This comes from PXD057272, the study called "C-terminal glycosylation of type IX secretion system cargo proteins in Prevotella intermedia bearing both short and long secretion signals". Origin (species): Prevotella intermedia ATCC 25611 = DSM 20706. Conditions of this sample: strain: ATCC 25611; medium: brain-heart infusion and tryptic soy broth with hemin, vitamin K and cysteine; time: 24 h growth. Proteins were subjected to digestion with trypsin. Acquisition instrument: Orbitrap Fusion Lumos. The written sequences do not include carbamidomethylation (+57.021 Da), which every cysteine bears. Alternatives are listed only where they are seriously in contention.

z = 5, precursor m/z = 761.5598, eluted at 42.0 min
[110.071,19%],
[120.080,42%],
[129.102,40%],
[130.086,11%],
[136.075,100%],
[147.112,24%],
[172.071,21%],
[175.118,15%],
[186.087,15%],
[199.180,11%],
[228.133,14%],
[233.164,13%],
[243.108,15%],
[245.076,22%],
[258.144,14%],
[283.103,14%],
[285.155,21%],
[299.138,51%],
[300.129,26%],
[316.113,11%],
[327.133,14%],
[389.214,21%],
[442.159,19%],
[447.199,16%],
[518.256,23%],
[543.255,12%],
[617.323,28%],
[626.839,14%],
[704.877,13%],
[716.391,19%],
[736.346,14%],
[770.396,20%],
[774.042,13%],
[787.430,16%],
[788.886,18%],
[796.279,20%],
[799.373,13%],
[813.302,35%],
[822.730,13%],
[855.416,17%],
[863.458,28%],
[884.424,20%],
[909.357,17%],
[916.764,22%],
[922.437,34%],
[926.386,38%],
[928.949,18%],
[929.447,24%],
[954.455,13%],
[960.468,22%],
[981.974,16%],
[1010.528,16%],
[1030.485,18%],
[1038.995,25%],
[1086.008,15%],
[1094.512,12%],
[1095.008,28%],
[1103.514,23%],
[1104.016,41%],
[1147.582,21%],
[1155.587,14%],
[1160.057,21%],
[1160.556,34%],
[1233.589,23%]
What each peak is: 147.112: y1 +K, 389.214: y3 +NQ, 518.256: y4 +E, 617.323: y5 +V, 716.391: y6 +V, 863.458: y7 +F, 1010.528: y8 +F, 1147.582: y9 +H, 981.974: y16++, 1038.995: y17++ +N, 1103.514: y18++ +E, 1160.057: y19++ +I, 1233.589: y20++ +F, 822.730: y20+++, 884.424: y22+++ +GQ, 922.437: y23+++ +N, 327.133: b2 +YY, 442.159: b3 +D, 813.302: b7, 926.386: b8 +L, 129.102: y1-H2O, 130.086: y1-NH3, 258.144: y2-NH3, 1030.485: y17-NH3++, 1094.512: y18-H2O++, 1095.008: y18-NH3++, 796.279: b7-NH3, 909.357: b8-NH3, 299.138: a2, 172.071: int. GN, 186.087: int. GQ, 228.133: int. NL, 243.108: int. NQ, 245.076: int. DE, 285.155: int. GNL, 300.129: int. NGQ, 316.113: int. DEA, 447.199: int. NGQF, 110.071: immonium H, 120.080: immonium F, 136.075: immonium Y, 1104.016: y18++ isotope, 1160.556: y19++ isotope
Match: YYDEAGNLINGQFIENGKSDHYQHFFVVENQK (confident, 99%)
Modifications: none; Formula: C172H243N45O54; Calculated monoisotopic mass: 3802.7652 Da; Mass error: -0.7 ppm; Matched intensity: 76%; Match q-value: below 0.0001